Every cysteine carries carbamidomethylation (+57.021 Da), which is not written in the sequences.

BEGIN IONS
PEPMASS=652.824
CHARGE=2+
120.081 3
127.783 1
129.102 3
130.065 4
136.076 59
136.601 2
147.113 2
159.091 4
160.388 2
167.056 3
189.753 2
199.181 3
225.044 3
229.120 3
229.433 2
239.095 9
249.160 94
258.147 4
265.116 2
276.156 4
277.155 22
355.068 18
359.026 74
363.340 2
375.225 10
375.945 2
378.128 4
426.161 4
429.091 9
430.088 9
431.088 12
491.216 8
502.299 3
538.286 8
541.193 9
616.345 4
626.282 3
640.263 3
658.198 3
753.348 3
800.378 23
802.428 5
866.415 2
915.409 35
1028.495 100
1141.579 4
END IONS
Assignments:
immonium F	120.081
y1-H2O	129.102
immonium Y	136.076
y1	147.113
int. LD	229.120
a2	249.160
y2-H2O	258.147
y2	276.156
b2	277.155
y3	375.225
int. DFD	378.128
int. LDFD	491.216
y4	538.286
int. DFDY	541.193
y6	800.378
y7	915.409
y8	1028.495
y9	1141.579
Candidate: YILDFDYVEK, probability 99%
Mods: none | Elemental formula: C63H89N11O19 | Theoretical neutral mass: 1303.6336 Da | Species: Trichoplusia ni

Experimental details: Species listed for the study: Spodoptera frugiperda and Trichoplusia ni. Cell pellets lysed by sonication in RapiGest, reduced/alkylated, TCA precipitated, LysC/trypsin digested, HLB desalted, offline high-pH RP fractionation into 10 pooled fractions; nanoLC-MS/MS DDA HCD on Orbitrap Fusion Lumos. Sample details: strain: High Five; material: cells; extract: tryptic peptides, high pH reversed-phase prefractionated; method: MaxQuant Andromeda peak list, HCD FTMS. Proteins were cut into peptides with trypsin. Fragments with a clear isotope pattern were recalculated as singly charged ions.